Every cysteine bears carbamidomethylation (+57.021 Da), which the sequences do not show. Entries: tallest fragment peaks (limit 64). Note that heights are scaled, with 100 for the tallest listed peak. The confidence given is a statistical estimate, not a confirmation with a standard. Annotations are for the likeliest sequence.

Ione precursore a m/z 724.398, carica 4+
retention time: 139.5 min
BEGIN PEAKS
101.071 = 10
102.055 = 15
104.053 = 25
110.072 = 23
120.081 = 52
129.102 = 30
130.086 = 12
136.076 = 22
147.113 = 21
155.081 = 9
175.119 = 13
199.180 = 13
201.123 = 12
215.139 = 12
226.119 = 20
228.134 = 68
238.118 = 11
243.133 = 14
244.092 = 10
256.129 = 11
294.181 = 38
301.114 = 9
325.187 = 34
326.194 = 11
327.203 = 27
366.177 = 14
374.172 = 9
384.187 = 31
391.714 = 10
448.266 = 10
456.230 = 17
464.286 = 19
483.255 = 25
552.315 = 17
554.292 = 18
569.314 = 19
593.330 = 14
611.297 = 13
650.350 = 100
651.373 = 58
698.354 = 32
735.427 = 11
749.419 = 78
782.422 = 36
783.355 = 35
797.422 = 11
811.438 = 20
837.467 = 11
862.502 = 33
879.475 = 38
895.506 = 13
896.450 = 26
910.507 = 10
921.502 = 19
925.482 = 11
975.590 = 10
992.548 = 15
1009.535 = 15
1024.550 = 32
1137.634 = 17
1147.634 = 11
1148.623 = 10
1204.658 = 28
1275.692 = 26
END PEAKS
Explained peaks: 147.113 (y_1 +K); 294.181 (y_2 +F); 464.286 (y_4 +GI); 593.330 (y_5 +E); 650.350 (y_6 +G); 749.419 (y_7 +V); 862.502 (y_8 +L); 975.590 (y_9 +L); 1147.634 (y_11 +GD); 1204.658 (y_12 +G); 1275.692 (y_13 +A); 879.475 (y_18++); 228.134 (b_2 +VQ); 327.203 (b_3 +V); 552.315 (b_5 +PQ); 782.422 (b_7 +VM); 895.506 (b_8 +L); 1024.550 (b_9 +E); 1137.634 (b_10 +L); 129.102 (y_1-H2O); 130.086 (y_1-NH3); 155.081 (internal PG); 215.139 (internal LE-CO); 226.119 (internal PQ); 238.118 (internal PGT-H2O); 243.133 (internal LE); 244.092 (internal GEG); 256.129 (internal PGT); 301.114 (internal AGGD); 325.187 (internal QVP); 374.172 (internal MLE); 384.187 (internal PGTQ); 456.230 (internal PQVM); 483.255 (internal PGTQV); 554.292 (internal PGTQVA); 569.314 (internal PQVML); 698.354 (internal PQVMLE); 101.071 (immonium Q); 102.055 (immonium E); 104.053 (immonium M); 120.081 (immonium F)
Possible identities:
#1 VQVPQVMLELPGTQVAGGDLLVGEGIFK | 0.99
Elemental formula: C131H216N32O39S
Calculated mass: 2893.5623 Da
Share of listed intensity explained: 73%
Bonds covered: 18 of 27
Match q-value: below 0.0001
Protein match: Periaxin (Prx, O55103)
Organism: Mus musculus
Precursor neutral mass: 2893.563 Da

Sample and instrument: Sample: Mus musculus. Conditions of this sample: genotype: wild type; material: lung; extract: integral membrane fraction (carbonate-extracted); time: adult. Enzyme: trypsin.